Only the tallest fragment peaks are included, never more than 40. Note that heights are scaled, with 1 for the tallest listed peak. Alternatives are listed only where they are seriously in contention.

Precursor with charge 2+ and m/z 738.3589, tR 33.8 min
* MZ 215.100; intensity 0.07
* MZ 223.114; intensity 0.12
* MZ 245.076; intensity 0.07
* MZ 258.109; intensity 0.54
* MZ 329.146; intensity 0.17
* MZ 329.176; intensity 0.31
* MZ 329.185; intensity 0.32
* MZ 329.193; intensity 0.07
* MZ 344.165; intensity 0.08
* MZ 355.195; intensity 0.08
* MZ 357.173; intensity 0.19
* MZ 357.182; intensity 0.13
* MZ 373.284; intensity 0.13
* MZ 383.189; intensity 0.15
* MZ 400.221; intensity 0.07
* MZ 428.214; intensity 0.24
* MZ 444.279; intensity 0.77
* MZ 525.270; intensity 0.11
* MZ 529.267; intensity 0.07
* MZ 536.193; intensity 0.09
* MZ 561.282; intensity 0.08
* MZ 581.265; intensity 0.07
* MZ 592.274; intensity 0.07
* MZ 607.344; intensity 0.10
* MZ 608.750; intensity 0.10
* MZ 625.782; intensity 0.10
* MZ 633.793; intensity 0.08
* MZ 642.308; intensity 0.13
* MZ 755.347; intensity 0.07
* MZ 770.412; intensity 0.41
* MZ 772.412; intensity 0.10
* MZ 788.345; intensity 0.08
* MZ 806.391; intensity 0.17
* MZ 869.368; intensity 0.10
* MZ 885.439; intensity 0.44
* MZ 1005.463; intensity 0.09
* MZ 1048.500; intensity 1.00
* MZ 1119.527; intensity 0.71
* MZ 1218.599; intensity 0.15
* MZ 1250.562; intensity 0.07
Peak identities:
m/z 444.279: y4
m/z 607.344: y5
m/z 770.412: y6
m/z 885.439: y7
m/z 1048.500: y8
m/z 1119.527: y9
m/z 1218.599: y10
m/z 258.109: b3
m/z 357.173: b4
m/z 428.214: b5
m/z 869.368: b8
m/z 329.185: a4
m/z 400.221: a5
m/z 215.100: internal DV
Candidates, best first:
1) AADVAYDYYPSLK 0.99
Formula: C69H98N14O22; Theoretical neutral mass: 1474.6980 Da; Precursor mass error: +3.5 ppm; Explained intensity: 65%; Bonds covered: 7 of 12; From protein: D-isomer specific 2-hydroxyacid dehydrogenase family protein (BruAb2_0251, Q579J7); Location: 179-191; Protein's organism: Brucella abortus; Precursor neutral mass: 1474.703 Da; Order not fixed by the main ion series: A1-D3, P10-K13

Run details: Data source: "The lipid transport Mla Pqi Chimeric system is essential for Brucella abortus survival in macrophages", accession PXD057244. The sample was obtained from Brucella abortus. Recorded for this sample: material: cell lysate; extract: Strep-tag affinity pull-down of MpcA (MagStrep XT beads). Enzyme used for proteolysis: trypsin. Measurements were performed with timsTOF Pro as the instrument.